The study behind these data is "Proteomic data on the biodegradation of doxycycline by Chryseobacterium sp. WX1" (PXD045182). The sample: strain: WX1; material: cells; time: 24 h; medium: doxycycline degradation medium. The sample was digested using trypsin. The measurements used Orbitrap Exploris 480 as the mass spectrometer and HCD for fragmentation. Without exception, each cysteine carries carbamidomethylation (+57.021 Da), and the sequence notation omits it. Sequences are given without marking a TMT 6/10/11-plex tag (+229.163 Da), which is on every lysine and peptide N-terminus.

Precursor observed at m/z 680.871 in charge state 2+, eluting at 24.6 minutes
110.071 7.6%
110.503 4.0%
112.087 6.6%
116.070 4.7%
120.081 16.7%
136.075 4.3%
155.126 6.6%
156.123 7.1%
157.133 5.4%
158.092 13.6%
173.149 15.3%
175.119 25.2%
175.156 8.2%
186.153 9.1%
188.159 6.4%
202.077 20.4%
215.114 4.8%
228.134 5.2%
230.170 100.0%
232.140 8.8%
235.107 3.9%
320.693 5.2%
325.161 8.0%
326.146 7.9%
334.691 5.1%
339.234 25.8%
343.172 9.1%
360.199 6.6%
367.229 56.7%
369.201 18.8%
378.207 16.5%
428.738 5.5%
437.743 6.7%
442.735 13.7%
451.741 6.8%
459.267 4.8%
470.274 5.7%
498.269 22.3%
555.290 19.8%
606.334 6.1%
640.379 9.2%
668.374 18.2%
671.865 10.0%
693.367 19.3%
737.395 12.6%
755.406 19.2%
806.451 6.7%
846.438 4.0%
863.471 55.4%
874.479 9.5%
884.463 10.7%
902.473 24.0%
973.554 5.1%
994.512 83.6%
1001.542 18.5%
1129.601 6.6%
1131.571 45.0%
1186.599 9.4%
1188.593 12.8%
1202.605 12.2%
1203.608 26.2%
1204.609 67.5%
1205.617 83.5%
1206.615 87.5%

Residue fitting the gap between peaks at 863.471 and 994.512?
The separation is 131.041, consistent with methionine (M) at residue mass 131.040.

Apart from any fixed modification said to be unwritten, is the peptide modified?
No reportable modification.

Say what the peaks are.
175.119 [y1] | 232.140 [y2] | 360.199 [y3] | 459.267 [y4] | 606.334 [y5] | 693.367 [y6] | 806.451 [y7] | 863.471 [y8] | 994.512 [y9] | 367.229 [b1] | 498.269 [b2] | 555.290 [b3] | 668.374 [b4] | 755.406 [b5] | 378.207 [b5(2+)] | 902.473 [b6] | 451.741 [b6(2+)] | 1001.542 [b7] | 1129.601 [b8] | 158.092 [y1-NH3] | 215.114 [y2-NH3] | 343.172 [y3-NH3] | 846.438 [y8-NH3] | 737.395 [b5-H2O] | 369.201 [b5-H2O(2+)] | 884.463 [b6-H2O] | 442.735 [b6-H2O(2+)] | 339.234 [a1] | 470.274 [a2] | 640.379 [a4] | 874.479 [a6] | 973.554 [a7] | 671.865 [parent-H2O(2+)] | 228.134 [int. VQ] | 235.107 [int. SF] | 110.071 [Imm-H] | 112.087 [Imm-R-NH3] | 120.081 [Imm-F] | 230.170 [tag ion]

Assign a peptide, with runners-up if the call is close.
{"HMGISFVQGR": 0.99}

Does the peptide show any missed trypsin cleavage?
None.

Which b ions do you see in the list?
b1, b2, b3, b4, b5, b6, b7 and b8.